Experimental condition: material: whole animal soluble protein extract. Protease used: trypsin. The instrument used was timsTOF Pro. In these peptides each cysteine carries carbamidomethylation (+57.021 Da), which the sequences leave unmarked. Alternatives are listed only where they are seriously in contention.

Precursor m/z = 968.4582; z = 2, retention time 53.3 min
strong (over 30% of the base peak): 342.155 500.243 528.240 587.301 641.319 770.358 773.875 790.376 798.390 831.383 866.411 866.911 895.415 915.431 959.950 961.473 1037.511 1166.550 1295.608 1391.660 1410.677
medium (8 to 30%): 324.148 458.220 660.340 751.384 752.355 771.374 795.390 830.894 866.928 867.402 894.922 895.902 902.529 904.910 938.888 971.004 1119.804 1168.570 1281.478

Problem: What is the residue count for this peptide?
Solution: The peptide is 15 residues long.

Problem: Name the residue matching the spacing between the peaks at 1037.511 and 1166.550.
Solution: Delta = 129.039; match: glutamate (E) (residue mass 129.043).

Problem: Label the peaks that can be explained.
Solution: 587.301 [y5], 1037.511 [y8], 1166.550 [y9], 1295.608 [y10], 866.411 [y13(2+)], 894.922 [y14(2+)], 342.155 [b3], 528.240 [b4], 641.319 [b5], 770.358 [b6], 830.894 [b13(2+)], 895.415 [b14(2+)], 1391.660 [y11-NH3], 324.148 [b3-H2O], 752.355 [b6-H2O], 500.243 [a4], 959.950 [parent-NH3(2+)], 866.911 [y13(2+)+i]

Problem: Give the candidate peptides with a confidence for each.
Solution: FGHWIEEMRYPVDEK
Assignment confidence: 99%

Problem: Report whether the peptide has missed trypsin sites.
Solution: 1 found, after R9.